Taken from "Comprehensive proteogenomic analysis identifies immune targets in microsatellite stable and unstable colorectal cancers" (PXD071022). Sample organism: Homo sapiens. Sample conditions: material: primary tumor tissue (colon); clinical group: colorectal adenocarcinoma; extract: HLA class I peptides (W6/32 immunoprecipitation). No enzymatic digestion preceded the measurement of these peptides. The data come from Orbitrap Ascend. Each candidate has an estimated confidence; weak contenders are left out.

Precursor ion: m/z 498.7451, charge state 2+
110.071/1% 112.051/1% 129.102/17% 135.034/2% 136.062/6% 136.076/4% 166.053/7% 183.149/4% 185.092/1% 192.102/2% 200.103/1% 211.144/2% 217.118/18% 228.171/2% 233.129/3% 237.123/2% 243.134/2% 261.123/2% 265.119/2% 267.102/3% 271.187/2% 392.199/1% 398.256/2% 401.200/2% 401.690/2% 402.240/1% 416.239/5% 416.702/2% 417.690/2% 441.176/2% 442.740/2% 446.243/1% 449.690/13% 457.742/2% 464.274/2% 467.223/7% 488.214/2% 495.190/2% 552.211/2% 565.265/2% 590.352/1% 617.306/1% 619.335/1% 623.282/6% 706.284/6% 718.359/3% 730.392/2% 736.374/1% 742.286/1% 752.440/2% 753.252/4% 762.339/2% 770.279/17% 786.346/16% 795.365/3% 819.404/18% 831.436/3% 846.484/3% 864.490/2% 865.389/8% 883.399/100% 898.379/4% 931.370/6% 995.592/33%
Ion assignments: 166.053: y1; 267.102: y2; 495.190: y5; 623.282: y6; 786.346: y7; 883.399: y8; 211.144: b2; 730.392: b7; 831.436: b8; 819.404: y8-CH4SO; 865.389: y8-H2O; 183.149: a2; 233.129: int PY-CO; 261.123: int PY; 446.243: int PYKG; 617.306: int PYKGGN; 136.076: imm Y
Sequences that fit: {"IPYKGGNTM[Oxidation]": 0.99}
Monoisotopic mass: 995.4746 Da
Precursor error: +1.0 ppm
Intensity explained: 48%
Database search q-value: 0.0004
Protein match: Collagen alpha-1(XII) chain (COL12A1, Q99715)
Location: 210-218
Taxon: Homo sapiens
Precursor neutral mass: 995.476 Da
Residues the ladder does not order: G5-N7